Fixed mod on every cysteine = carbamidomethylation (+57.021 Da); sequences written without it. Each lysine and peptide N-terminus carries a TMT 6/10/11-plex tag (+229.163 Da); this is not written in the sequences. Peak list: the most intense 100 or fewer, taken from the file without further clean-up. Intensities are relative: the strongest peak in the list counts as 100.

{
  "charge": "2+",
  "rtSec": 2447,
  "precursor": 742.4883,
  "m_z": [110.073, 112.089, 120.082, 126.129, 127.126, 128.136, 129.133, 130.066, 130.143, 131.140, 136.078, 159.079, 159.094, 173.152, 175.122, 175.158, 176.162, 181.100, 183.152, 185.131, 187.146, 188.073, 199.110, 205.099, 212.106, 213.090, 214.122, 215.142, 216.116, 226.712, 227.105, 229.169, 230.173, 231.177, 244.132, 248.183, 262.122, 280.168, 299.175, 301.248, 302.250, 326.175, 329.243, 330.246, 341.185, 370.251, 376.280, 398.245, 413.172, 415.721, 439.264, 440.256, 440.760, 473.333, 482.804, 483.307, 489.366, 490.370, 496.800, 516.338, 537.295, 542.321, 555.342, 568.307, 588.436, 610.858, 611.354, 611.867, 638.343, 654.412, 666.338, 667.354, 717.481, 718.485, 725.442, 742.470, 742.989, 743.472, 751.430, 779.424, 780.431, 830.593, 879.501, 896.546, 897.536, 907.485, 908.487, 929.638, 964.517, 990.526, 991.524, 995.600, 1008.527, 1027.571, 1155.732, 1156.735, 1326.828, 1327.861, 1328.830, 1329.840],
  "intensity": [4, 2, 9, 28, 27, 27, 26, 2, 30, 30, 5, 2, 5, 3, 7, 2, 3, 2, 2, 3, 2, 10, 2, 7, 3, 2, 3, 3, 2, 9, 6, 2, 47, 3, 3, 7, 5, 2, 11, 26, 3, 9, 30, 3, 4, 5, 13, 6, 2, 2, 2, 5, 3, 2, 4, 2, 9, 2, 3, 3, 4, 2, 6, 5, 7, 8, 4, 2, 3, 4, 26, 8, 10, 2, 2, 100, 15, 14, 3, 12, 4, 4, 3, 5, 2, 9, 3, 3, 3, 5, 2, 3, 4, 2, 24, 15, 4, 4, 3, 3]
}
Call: VPEVIEVLK
Certainty: secure
Mods: only the fixed ones
Formula: C64[13C]8H124N12[15N]2O18
Bonds covered: 7 of 8
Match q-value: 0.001
Observed mass: 1482.962 Da
Stretches of unproven order: P2-E3
Fragment ions: 376.280 (y1); 489.366 (y2); 588.436 (y3); 717.481 (y4); 929.638 (y6); 1155.732 (y8); 329.243 (b1); 555.342 (b3); 654.412 (b4); 896.546 (b6); 301.248 (a1); 326.175 (internal PEV); 439.264 (internal PEVI); 568.307 (internal PEVIE); 230.173 (cleaved tag); 126.129 (tag reporter); 127.126 (tag reporter); 128.136 (tag reporter); 129.133 (tag reporter); 130.143 (tag reporter); 131.140 (tag reporter); 231.177 (cleaved tag 13C); 302.250 (a1 13C); 330.246 (b1 13C); 490.370 (y2 13C); 718.485 (y4 13C); 897.536 (b6 13C); 1156.735 (y8 13C)

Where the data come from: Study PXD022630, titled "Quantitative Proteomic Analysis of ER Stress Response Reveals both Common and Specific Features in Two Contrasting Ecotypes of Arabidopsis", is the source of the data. Sample species: Arabidopsis thaliana. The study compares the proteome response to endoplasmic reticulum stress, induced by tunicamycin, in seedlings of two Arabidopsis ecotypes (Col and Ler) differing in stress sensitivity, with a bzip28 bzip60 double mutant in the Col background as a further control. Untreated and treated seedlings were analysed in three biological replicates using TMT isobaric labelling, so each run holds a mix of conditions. Recorded for this sample: material: whole seedlings. The peptides come from proteins digested with trypsin. Mass spectrometer Q Exactive, fragmentation HCD.